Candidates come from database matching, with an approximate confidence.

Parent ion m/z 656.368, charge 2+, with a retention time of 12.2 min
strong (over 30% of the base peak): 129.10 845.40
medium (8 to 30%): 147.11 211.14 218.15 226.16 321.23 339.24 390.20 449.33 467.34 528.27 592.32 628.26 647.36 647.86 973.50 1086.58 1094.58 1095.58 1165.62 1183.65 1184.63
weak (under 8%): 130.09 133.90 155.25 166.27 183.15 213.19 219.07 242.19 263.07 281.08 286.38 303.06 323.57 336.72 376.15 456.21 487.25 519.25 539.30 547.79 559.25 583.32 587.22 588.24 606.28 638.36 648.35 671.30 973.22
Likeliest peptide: KPLKPAASEGDAK (confident, 99%)
Mods: none; Molecular formula: C57H98N16O19; Share of listed intensity explained: 79%; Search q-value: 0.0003; Neutral mass: 1310.721 Da; Residues the ladder does not order: P5-A7, G10-D11
Peaks accounted for: {"129.10": "y1-18", "130.09": "y1-17", "147.11": "y1", "183.15": "internal PL-28", "211.14": "internal PL", "218.15": "y2", "226.16": "b2", "242.19": "internal LK", "321.23": "b3-18", "339.24": "b3", "390.20": "y4", "449.33": "b4-18", "456.21": "internal PAASE", "467.34": "b4", "487.25": "y10(2+)", "519.25": "y5", "547.79": "b11(2+)", "583.32": "b12(2+)", "592.32": "y12(2+)", "606.28": "y6", "647.36": "precursor-18(2+)", "647.86": "precursor-17(2+)", "845.40": "y9", "973.50": "y10", "1086.58": "y11", "1094.58": "b11", "1095.58": "b11 isotope", "1165.62": "b12", "1183.65": "y12"}

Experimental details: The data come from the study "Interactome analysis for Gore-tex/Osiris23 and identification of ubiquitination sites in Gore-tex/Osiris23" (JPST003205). Biological source: Drosophila melanogaster. Experimental condition: strain: Schneider 2 (S2) cells; material: cultured cells; medium: Sf-900II serum-free medium. Digestion protease: trypsin.